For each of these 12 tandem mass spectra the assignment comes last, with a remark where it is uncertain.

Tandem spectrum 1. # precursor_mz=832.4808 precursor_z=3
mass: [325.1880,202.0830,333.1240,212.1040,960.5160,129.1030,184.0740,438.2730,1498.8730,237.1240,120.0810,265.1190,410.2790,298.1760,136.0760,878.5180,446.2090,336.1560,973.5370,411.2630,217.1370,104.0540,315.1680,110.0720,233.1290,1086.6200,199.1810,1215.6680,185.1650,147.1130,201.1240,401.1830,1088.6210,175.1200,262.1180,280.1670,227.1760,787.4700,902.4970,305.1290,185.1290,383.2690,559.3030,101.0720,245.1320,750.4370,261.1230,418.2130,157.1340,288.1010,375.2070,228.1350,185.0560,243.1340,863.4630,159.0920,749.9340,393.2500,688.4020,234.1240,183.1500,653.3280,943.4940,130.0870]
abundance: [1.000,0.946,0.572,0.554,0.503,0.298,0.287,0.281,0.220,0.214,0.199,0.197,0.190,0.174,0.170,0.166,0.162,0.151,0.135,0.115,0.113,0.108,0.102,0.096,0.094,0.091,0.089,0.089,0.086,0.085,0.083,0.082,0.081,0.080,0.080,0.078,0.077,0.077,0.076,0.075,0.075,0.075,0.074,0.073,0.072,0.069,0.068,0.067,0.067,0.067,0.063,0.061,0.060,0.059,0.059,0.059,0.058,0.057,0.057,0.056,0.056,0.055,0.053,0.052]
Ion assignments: y1 +K at 147.11, y6 at 653.33, y8 +PI at 863.46, y9 +P at 960.52, y10 +K at 1088.62, y14 at 1498.87, y14++ at 749.93, b2 +SN at 202.08, b3 +M at 333.12, b4 +I at 446.21, y1-H2O at 129.10, y1-NH3 at 130.09, y2-NH3 at 201.12, y3-NH3 at 315.17, y9-NH3 at 943.49, b2-H2O at 184.07, b2-NH3 at 185.06, a3 at 305.13, a4 at 418.21, int IPS-H2O at 280.17, int IPS at 298.18, int LPN at 325.19, int LIPS at 411.26, int ILPN at 438.27, M immonium at 104.05, F immonium at 120.08, y14++ isotope at 750.44
Suggested sequence: SNMILPNLIPSLIKPPISSFNAK as its M+1 isotope, fairly confident
Calculated monoisotopic mass: 2493.4029 Da | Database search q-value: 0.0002 | Organism: Neurospora crassa

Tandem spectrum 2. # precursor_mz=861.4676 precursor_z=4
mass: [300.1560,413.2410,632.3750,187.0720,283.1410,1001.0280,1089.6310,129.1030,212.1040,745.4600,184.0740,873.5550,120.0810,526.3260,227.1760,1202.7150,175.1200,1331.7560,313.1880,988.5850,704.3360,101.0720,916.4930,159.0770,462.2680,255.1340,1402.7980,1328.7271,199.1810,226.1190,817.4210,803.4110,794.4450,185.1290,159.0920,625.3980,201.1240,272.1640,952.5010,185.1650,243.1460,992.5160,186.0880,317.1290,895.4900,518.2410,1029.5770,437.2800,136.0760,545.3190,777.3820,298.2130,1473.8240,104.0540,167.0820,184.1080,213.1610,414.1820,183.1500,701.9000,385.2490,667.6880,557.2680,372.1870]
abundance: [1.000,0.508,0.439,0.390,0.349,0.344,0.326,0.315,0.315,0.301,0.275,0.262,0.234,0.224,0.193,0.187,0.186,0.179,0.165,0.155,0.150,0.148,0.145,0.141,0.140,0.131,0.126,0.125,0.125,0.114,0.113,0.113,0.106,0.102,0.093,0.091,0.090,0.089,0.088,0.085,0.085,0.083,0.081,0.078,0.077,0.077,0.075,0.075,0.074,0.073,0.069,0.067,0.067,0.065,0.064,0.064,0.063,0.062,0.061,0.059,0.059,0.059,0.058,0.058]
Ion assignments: y1 +R at 175.12, y4 +SSL at 462.27, y6 +GL at 632.38, y7 +L at 745.46, y8 +K at 873.56, y8++ at 437.28, y9 +D at 988.59, y10 +T at 1089.63, y10++ at 545.32, y11 +I at 1202.72, y12 +E at 1331.76, y13 +A at 1402.80, y13++ at 701.90, y14 +A at 1473.82, y15++ +N at 794.45, y17++ +AM at 895.49, y18++ +N at 952.50, y19++ +P at 1001.03, y19+++ at 667.69, b2 +DA at 187.07, b3 +L at 300.16, b4 +L at 413.24, b5 +L at 526.33, b6 +V at 625.40, b12 at 1328.73, y19-NH3++ at 992.52, a2 at 159.08, a3 at 272.16, a4 at 385.25, int PN-CO at 184.11, int AL at 185.13, int LV-CO at 185.17, int AN at 186.09, int LL-CO at 199.18, int LS at 201.12, int PN at 212.10, int LV at 213.16, int LL at 227.18, int NK at 243.15, int PNA at 283.14, int ALL at 298.21, int NAM at 317.13, int KQD at 372.19, int PNAM at 414.18, Q immonium at 101.07, M immonium at 104.05, F immonium at 120.08
Suggested sequence: DALLLVFANKQDLPNAMNAAEITDKLGLSSLR as its M+1 isotope, confident
Calculated monoisotopic mass: 3440.8337 Da | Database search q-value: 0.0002 | Organism: Neurospora crassa

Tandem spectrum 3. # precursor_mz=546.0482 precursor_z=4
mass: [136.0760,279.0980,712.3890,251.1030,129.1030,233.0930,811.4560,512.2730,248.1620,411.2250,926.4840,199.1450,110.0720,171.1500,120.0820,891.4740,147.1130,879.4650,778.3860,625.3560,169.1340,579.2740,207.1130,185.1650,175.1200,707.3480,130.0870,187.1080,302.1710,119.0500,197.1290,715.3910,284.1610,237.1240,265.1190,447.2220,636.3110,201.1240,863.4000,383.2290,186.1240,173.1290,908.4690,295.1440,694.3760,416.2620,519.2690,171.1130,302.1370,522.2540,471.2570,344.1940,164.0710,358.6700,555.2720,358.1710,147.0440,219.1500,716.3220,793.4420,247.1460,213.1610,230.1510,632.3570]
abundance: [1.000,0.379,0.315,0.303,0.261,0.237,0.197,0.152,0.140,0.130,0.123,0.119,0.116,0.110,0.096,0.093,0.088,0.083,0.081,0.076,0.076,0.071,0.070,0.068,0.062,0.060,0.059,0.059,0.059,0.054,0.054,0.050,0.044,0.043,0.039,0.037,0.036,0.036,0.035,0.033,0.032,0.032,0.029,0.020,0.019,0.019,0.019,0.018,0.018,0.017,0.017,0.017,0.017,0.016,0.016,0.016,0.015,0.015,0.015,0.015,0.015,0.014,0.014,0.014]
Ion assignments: y1 +K at 147.11, y6 at 522.25, y7 +G at 579.27, y8++ +H at 358.67, y9 +F at 863.40, y11++ +FV at 555.27, b2 +LG at 171.11, b5 +GKD at 471.26, y1-H2O at 129.10, y1-NH3 at 130.09, y5-H2O at 447.22, H immonium at 110.07, F immonium at 120.08
Suggested sequence: LGGKDKKPVFFVFHGGSGSSK as its M+2 isotope, fairly confident
Calculated monoisotopic mass: 2178.1586 Da | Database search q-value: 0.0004 | Organism: Neurospora crassa

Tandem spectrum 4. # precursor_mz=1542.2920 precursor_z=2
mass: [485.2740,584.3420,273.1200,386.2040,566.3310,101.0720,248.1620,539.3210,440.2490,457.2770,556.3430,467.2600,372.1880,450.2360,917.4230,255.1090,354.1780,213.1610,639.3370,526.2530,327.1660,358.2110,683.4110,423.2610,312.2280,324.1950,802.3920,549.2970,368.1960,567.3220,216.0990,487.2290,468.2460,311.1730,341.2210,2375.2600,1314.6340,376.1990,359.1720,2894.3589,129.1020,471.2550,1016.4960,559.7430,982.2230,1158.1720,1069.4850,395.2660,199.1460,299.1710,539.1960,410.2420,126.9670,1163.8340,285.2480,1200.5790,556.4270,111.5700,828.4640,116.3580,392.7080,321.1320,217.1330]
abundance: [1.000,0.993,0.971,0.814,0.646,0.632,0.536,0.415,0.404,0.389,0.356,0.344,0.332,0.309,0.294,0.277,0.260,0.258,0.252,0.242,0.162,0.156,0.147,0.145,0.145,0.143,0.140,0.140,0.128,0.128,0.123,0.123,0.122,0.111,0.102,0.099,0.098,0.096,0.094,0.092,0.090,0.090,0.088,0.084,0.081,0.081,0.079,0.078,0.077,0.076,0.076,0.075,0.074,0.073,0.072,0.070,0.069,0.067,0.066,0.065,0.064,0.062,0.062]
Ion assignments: y2 +TK at 248.16, y4 +YD at 526.25, y5 +I at 639.34, y6 +Y at 802.39, y7 +D at 917.42, y8 +V at 1016.50, y21++ at 1200.58, b3 +GSQ at 273.12, b4 +L at 386.20, b5 +V at 485.27, b6 +V at 584.34, b7 +V at 683.41, y1-H2O at 129.10, b3-H2O at 255.11, b4-H2O at 368.20, b5-H2O at 467.26, b5-NH3 at 468.25, b6-H2O at 566.33, b6-NH3 at 567.32, a4 at 358.21, a5 at 457.28, a6 at 556.34, int VV at 199.15, int LV at 213.16, int SQ at 216.10, int INA at 299.17, int LVV at 312.23, int QLV at 341.22, int PFN at 359.17, int QGSV at 372.19, int VVVP at 395.27, int PFNQ at 487.23, Q immonium at 101.07
Suggested sequence: GSQLVVVPFNQGSVQDINALVDYIYDTK as its M+1 isotope, fairly confident
Calculated monoisotopic mass: 3081.5659 Da | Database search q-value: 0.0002 | Organism: Neurospora crassa

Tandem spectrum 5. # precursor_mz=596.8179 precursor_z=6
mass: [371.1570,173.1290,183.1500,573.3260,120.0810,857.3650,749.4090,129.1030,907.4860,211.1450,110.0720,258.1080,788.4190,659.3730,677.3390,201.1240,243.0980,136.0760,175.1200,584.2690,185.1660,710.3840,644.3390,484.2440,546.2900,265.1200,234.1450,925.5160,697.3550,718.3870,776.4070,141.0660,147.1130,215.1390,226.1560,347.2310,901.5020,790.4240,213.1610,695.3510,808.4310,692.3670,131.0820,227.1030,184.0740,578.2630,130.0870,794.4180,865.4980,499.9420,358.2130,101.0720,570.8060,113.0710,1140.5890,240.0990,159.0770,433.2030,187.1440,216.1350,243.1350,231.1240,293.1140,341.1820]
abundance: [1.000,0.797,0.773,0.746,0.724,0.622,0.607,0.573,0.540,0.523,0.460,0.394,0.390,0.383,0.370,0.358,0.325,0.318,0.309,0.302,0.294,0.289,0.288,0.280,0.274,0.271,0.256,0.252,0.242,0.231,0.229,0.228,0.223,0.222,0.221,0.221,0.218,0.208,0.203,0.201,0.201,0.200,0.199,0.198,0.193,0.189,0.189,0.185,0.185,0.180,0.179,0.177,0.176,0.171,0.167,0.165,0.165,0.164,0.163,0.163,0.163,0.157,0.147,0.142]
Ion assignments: y1 +K at 147.11, y2 +S at 234.15, y3 +L at 347.23, y5 +PE at 573.33, y6 +H at 710.38, y8 +SK at 925.52, y10++ +SQ at 570.81, y11++ +F at 644.34, y13++ +PL at 749.41, y13+++ at 499.94, b2 +GT at 159.08, b4 +DP at 371.16, b8 at 857.37, y1-H2O at 129.10, y1-NH3 at 130.09, y2-H2O at 216.14, y14-NH3++ at 790.42, b2-H2O at 141.07, a2 at 131.08, int TV-CO at 173.13, int PL-CO at 183.15, int IV-CO at 185.17, int IT-CO at 187.14, int TV at 201.12, int PL at 211.15, int IV at 213.16, int IT at 215.14, int PK at 226.16, int PE at 227.10, int EL at 243.14, int DPK at 341.18, int PLF at 358.21, int PKDEN at 584.27, int PKDENI at 697.36, Q immonium at 101.07, H immonium at 110.07, F immonium at 120.08
Suggested sequence: GTDPKDENITVVGGHSGVTIVPLFSQSKHPELSK as its M+2 isotope, fairly confident
Calculated monoisotopic mass: 3572.8475 Da | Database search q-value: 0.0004 | Organism: Neurospora crassa

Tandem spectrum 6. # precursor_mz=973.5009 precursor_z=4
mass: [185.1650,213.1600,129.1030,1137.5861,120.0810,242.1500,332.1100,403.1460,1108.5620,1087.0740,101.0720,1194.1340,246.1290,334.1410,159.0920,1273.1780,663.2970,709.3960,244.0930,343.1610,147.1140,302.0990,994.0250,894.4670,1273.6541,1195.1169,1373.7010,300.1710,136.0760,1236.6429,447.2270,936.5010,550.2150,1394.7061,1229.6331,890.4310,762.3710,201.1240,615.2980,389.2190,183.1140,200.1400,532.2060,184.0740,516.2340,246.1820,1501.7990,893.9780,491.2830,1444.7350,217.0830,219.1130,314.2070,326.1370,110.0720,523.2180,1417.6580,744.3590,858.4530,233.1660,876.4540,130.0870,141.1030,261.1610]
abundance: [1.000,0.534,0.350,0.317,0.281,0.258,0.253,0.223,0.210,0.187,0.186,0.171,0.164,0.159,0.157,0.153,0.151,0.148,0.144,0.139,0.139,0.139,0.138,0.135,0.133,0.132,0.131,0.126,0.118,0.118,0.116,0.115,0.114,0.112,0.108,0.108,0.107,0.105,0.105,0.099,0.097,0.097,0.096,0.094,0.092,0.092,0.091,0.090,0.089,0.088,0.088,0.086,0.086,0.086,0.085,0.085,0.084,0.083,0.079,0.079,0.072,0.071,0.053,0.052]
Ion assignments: y1 +K at 147.11, y2 +V at 246.18, y5 +SSA at 491.28, y7 +FA at 709.40, y9 +QV at 936.50, y11 +GD at 1108.56, y12 +K at 1236.64, y13 +H at 1373.70, y14 +K at 1501.80, y16++ +VD at 858.45, y17++ +A at 893.98, y19++ +SL at 994.03, y21++ +GE at 1087.07, y22++ +T at 1137.59, y23++ +L at 1194.13, y24++ +A at 1229.63, y25++ +S at 1273.18, y27++ +DQ at 1394.71, b2 +IV at 213.16, b3 +T at 314.21, b6 +DDA at 615.30, b7 +F at 762.37, y1-H2O at 129.10, y1-NH3 at 130.09, b7-H2O at 744.36, a2 at 185.17, int VT-H2O at 183.11, int VT at 201.12, int TD at 217.08, int AF at 219.11, int FL-CO at 233.17, int LQ at 242.15, int DQ at 244.09, int FL at 261.16, int DDA at 302.10, int TDD at 332.11, int DAF at 334.14, int QVD at 343.16, int FLQ at 389.22, int TDDA at 403.15, int DAFL at 447.23, Q immonium at 101.07, H immonium at 110.07, F immonium at 120.08
Suggested sequence: IVTDDAFLQVDQSALTGESLAVDKHKGDQVFASSAVK as its M+1 isotope, fairly confident
Calculated monoisotopic mass: 3888.9745 Da | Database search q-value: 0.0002 | Organism: Neurospora crassa

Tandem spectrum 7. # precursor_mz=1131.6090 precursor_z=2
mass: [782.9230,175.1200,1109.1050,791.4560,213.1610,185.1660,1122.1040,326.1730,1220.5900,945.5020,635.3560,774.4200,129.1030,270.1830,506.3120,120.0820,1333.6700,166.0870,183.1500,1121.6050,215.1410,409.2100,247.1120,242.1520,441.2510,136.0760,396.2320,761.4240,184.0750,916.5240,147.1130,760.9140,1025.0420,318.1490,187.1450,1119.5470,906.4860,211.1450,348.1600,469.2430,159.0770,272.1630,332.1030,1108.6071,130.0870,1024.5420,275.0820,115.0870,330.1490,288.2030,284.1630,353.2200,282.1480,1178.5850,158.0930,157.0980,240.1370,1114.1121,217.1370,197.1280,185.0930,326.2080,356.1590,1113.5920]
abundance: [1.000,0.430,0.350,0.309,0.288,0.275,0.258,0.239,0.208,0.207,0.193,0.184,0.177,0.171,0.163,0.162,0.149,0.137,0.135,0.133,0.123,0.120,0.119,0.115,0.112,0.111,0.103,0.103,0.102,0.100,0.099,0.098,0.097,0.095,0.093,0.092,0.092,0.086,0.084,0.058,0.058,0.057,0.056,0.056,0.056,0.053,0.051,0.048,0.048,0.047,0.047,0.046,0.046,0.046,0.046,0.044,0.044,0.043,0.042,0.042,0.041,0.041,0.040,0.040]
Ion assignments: y1 +R at 175.12, y4 +LFA at 506.31, y5 +E at 635.36, y6 +R at 791.46, y7 +D at 906.49, y13++ at 782.92, y16++ +PID at 945.50, y18++ +GT at 1024.54, b2 +VL at 213.16, b3 +G at 270.18, y1-NH3 at 158.09, y9-NH3 at 1119.55, y10-NH3 at 1220.59, b4-H2O at 353.22, a2 at 185.17, precursor-H2O++ at 1121.61, precursor-NH3++ at 1122.10, int GT at 159.08, int PI-CO at 183.15, int TI-CO at 187.15, int TI-H2O at 197.13, int PI at 211.15, int TI at 215.14, int LGT at 272.16, int PID at 326.17, F immonium at 120.08, y18++ isotope at 1025.04
Suggested sequence: VLGTPIDTIITTEDRELFAR as its M+2 isotope, fairly confident
Calculated monoisotopic mass: 2259.2111 Da | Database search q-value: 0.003 | Organism: Neurospora crassa

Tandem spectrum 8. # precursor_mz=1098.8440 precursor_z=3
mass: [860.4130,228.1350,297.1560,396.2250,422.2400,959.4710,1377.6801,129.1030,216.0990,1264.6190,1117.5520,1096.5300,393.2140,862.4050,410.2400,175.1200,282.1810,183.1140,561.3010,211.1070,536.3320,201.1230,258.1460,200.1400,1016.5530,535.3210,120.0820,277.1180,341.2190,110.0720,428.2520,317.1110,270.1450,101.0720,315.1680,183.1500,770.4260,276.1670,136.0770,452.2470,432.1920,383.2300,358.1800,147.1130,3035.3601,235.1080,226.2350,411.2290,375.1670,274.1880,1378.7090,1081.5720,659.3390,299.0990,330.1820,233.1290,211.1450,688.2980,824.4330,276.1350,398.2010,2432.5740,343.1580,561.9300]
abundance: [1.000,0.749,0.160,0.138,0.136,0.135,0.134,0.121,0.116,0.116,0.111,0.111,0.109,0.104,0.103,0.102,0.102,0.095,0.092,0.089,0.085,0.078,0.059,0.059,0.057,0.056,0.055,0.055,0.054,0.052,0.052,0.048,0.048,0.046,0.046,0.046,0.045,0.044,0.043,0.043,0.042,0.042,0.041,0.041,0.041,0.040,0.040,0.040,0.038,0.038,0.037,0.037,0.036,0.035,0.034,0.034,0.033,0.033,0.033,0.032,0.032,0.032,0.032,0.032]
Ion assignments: y1 +R at 175.12, y2 +T at 276.17, y7 at 860.41, b2 +LN at 228.14, b3 +L at 341.22, b4 +S at 428.25, b2-NH3 at 211.11, b4-H2O at 410.24, b4-NH3 at 411.23, a2 at 200.14, int LS-H2O at 183.11, int LS at 201.12, int NLS-H2O at 297.16, int NLS at 315.17, int PYN at 375.17, Q immonium at 101.07, H immonium at 110.07, F immonium at 120.08, Y immonium at 136.08
Suggested sequence: LNLSVTSPYNADFDGDEMNLHVPQTEETR as its M+2 isotope, leaning; or LNLSVTSPYNADFDGDEMN[Deamidated]LHVPQTEETR as its M+1 isotope, doubtful
A deamidated peptide is hard to tell from a heavier isotope of the unmodified one.
Organism: Neurospora crassa

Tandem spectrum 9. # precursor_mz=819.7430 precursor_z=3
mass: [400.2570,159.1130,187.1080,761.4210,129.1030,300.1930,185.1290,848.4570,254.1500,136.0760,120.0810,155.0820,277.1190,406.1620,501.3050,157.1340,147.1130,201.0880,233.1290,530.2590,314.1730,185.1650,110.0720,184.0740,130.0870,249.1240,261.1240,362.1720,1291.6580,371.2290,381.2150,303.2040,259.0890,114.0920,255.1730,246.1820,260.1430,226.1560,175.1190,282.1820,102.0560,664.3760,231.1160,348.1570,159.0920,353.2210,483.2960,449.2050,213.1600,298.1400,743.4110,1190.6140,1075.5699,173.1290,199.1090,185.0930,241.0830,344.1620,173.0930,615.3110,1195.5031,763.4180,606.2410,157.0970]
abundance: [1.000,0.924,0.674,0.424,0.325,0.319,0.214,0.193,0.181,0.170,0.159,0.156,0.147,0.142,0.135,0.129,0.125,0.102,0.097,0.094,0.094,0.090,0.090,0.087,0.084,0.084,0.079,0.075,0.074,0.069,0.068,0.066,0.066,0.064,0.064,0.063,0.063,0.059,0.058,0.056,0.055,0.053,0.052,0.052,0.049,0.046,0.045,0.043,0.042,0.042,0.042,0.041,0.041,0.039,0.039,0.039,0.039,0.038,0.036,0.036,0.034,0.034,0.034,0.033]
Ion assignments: y1 +K at 147.11, y2 +V at 246.18, y3 +G at 303.20, y4 +P at 400.26, y5 +T at 501.31, y6 +Y at 664.38, y7 +P at 761.42, y7++ at 381.22, y8 +S at 848.46, y11 +DNL at 1190.61, y12 +T at 1291.66, b2 +SV at 187.11, b3 +L at 300.19, b4 +A at 371.23, y1-H2O at 129.10, y1-NH3 at 130.09, y5-H2O at 483.30, y7-H2O at 743.41, b3-H2O at 282.18, b4-H2O at 353.22, a2 at 159.11, int PG at 155.08, int GV at 157.10, int LA-CO at 157.13, int AE-CO at 173.09, int SP at 185.09, int LA at 185.13, int VL-CO at 185.17, int TP at 199.11, int AE at 201.09, int VL at 213.16, int PY-CO at 233.13, int EF-CO at 249.12, int PGV at 254.15, int MK at 260.14, int PY at 261.12, int EF at 277.12, int LAE at 314.17, int PYT-H2O at 344.16, int AEF at 348.16, int PYT at 362.17, int EFE at 406.16, int SPYT at 449.21, E immonium at 102.06, F immonium at 120.08, Y immonium at 136.08
Suggested sequence: SVLAEFEEMKTDNLSPYTPGVK as its M+2 isotope, confident
Calculated monoisotopic mass: 2454.1988 Da | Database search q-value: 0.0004 | Organism: Neurospora crassa

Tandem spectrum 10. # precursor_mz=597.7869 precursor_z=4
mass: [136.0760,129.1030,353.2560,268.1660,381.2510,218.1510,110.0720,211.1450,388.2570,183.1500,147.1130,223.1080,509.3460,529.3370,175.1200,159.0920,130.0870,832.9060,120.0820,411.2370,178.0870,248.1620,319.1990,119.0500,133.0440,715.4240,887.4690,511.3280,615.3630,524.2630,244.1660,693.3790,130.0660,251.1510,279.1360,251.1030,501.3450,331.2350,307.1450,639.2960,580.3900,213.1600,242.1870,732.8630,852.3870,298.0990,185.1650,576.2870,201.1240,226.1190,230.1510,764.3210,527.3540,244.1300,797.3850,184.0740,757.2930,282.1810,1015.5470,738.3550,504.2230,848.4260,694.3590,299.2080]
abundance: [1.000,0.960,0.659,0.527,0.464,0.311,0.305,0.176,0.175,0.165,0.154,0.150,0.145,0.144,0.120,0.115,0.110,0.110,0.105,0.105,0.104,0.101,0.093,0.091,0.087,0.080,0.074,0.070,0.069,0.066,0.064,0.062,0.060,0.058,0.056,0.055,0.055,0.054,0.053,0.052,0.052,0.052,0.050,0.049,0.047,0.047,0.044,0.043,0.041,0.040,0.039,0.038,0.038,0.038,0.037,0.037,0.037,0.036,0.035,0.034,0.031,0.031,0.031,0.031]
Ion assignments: y1 +K at 147.11, y2 +T at 248.16, y3 +A at 319.20, y5 +PL at 529.34, y6 +W at 715.42, y8 +GD at 887.47, y9 +K at 1015.55, b2 +YS at 251.10, y1-H2O at 129.10, y1-NH3 at 130.09, y2-H2O at 230.15, y5-H2O at 511.33, a2 at 223.11, int SGV-H2O at 226.12, int SGV at 244.13, int PLA at 282.18, H immonium at 110.07, C(cam) immonium at 133.04, Y immonium at 136.08, W immonium at 159.09
Suggested sequence: YSGVC[Carbamidomethyl]HTDLHAMKGDWPLATK as its M+1 isotope, fairly confident
Calculated monoisotopic mass: 2386.1198 Da | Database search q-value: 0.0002 | Organism: Neurospora crassa

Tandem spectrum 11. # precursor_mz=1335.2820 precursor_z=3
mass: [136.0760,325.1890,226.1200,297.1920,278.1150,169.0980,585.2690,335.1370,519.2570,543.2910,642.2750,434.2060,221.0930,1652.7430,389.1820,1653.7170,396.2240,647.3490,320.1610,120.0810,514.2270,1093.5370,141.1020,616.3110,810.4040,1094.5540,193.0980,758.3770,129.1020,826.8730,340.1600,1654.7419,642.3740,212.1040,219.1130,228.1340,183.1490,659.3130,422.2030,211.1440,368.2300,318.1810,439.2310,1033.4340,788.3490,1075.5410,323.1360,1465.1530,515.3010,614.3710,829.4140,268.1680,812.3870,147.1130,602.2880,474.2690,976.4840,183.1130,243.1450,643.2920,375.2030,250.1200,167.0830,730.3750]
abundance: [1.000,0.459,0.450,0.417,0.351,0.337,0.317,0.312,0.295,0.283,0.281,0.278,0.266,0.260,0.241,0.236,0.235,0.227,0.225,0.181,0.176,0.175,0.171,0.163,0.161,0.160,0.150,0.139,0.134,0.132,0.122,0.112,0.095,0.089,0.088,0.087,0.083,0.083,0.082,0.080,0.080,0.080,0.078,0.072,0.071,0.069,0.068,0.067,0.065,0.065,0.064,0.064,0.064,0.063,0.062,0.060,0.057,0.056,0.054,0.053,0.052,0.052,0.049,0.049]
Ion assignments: y1 +K at 147.11, y4 +GWE at 519.26, y5 +K at 647.35, y6 +Y at 810.40, y8 +PW at 1093.54, y13 at 1652.74, y13++ at 826.87, b3 +VGY at 320.16, b4 +N at 434.21, b6 +PA at 602.29, b7 +G at 659.31, b8 +V at 758.38, b9 +A at 829.41, b10 +F at 976.48, b11 +V at 1075.54, b5-NH3 at 514.23, b6-NH3 at 585.27, b7-NH3 at 642.28, b9-NH3 at 812.39, a2 at 129.10, int AGV at 228.13, int VAF at 318.18, int NPAG at 340.16, int GVAF at 375.20, int PAGVA at 396.22, int PAGVAF at 543.29, F immonium at 120.08, Y immonium at 136.08
Suggested sequence: VGYNPAGVAFVPISGFN[Deamidated]GDNMLEPSTNC[Carbamidomethyl]PWYKGWEK as its M+1 isotope, leaning; or VGYNPAGVAFVPISGFNGDN[Deamidated]MLEPSTNC[Carbamidomethyl]PWYKGWEK as its M+1 isotope, doubtful; or VGYNPAGVAFVPISGFNGDNMLEPSTNC[Carbamidomethyl]PWYKGWEK as its M+2 isotope, doubtful
A deamidated peptide is hard to tell from a heavier isotope of the unmodified one.
Organism: Neurospora crassa

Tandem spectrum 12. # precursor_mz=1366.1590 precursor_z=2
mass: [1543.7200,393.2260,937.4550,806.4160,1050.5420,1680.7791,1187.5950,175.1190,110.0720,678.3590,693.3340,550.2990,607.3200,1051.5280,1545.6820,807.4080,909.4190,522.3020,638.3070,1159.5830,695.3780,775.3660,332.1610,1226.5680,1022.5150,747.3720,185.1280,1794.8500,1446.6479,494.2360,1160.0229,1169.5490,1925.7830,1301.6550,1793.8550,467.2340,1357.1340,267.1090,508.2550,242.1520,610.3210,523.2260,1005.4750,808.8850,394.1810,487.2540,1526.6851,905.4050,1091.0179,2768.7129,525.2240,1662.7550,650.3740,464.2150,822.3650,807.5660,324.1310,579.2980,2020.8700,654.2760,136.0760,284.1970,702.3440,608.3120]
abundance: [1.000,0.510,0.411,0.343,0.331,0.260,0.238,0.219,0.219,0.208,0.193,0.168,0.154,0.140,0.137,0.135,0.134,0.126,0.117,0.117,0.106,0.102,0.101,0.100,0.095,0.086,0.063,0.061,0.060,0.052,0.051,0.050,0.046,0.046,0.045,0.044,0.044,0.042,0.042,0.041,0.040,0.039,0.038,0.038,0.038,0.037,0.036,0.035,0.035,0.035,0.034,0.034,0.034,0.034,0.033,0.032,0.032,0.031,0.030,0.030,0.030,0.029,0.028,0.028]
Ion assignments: y1 +R at 175.12, y3 +FA at 393.23, y4 +D at 508.26, y5 +A at 579.30, y6 +N at 693.33, y7 +E at 822.37, y8 +S at 909.42, y10 +FL at 1169.55, y11 +G at 1226.57, y13 +GY at 1446.65, y14 +P at 1543.72, y15 +H at 1680.78, y16 +I at 1793.86, y20++ at 1091.02, b2 +IA at 185.13, b3 +V at 284.20, b5 +EH at 550.30, b6 +G at 607.32, b7 +A at 678.36, b8 +Q at 806.42, b9 +M at 937.46, b10 +I at 1050.54, b11 +H at 1187.60, y9-NH3 at 1005.48, y14-NH3 at 1526.69, y15-H2O at 1662.76, a5 at 522.30, precursor-NH3++ at 1357.13, int EH at 267.11, int EHG at 324.13, int HGAQ at 394.18, H immonium at 110.07, Y immonium at 136.08, y16 isotope at 1794.85
Suggested sequence: IAVEHGAQMIHPGYGFLSENADFAR as its M+1 isotope, confident
Calculated monoisotopic mass: 2729.3020 Da | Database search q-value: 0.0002 | Organism: Neurospora crassa

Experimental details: The biological material was derived from Neurospora crassa. The study asks how Neurospora crassa changes protein phosphorylation in the first minutes after sensing plant cell wall-related sugars. Sucrose-grown wild-type mycelium was starved briefly, then shifted for 2 min to D-galacturonic acid plus L-rhamnose, D-glucose, D-xylose, cellobiose or glucomannodextrins, or kept for 1 h without carbon, with 4 biological replicates. Global proteome and IMAC-enriched phosphoproteome were measured label-free. The sample: strain: FGSC 2489; genotype: wild type; medium: Vogel's salts, pre-grown on 2% sucrose; treatment: D-xylose; dose: 2 mM; time: 2 minute. The digesting enzyme was trypsin. Mass spectrometer: Q Exactive.